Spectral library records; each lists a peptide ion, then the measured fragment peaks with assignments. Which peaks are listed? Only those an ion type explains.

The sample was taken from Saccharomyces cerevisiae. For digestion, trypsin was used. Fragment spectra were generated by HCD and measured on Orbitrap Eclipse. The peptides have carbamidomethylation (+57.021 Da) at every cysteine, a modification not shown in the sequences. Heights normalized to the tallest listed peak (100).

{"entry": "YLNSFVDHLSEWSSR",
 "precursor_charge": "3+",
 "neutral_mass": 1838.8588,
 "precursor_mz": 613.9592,
 "mz": [249.159, 277.153, 535.259, 608.292, 725.339, 751.336, 773.857, 782.364, 839.392, 864.415, 1001.467, 1116.506],
 "intensity": [100, 24, 19, 19, 37, 43, 22, 87, 19, 23, 20, 21],
 "assignment": ["a2", "b2", "y4", "y10(2+)", "y12(2+)", "y6", "y13-NH3(2+)", "y13(2+)", "b7", "y7", "y8", "y9"]}
Posterior probability: 99%

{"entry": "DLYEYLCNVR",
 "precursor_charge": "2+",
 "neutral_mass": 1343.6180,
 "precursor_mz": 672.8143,
 "mz": [175.118, 201.123, 229.117, 265.117, 293.112, 388.229, 392.181, 521.221, 548.258, 661.342, 824.406, 953.449, 1116.509],
 "intensity": [19, 68, 27, 18, 28, 10, 19, 10, 46, 51, 100, 80, 47],
 "assignment": ["y1", "a2", "b2", "int. YE-CO", "int. YE", "y3", "b3", "b4", "y4", "y5", "y6", "y7", "y8"]}
Posterior probability: 99%

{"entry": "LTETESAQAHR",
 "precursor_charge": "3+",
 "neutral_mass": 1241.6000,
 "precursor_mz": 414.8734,
 "mz": [175.118, 187.143, 383.212, 511.273, 582.310, 669.340, 798.382, 899.422],
 "intensity": [46, 34, 44, 73, 43, 100, 47, 74],
 "assignment": ["y1", "a2", "y3", "y4", "y5", "y6", "y7", "y8"]}
Posterior probability: 99%

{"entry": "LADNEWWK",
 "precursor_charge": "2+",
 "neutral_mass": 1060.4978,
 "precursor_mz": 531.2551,
 "mz": [157.133, 159.091, 185.128, 300.155, 333.191, 359.119, 519.270, 545.198, 648.313, 762.355, 877.382, 931.399, 948.419],
 "intensity": [40, 5, 23, 5, 31, 15, 18, 9, 9, 26, 100, 6, 95],
 "assignment": ["a2", "W immonium", "b2", "b3", "y2", "int. DNE", "y3", "int. DNEW", "y4", "y5", "y6", "y7-NH3", "y7"]}
Posterior probability: 99%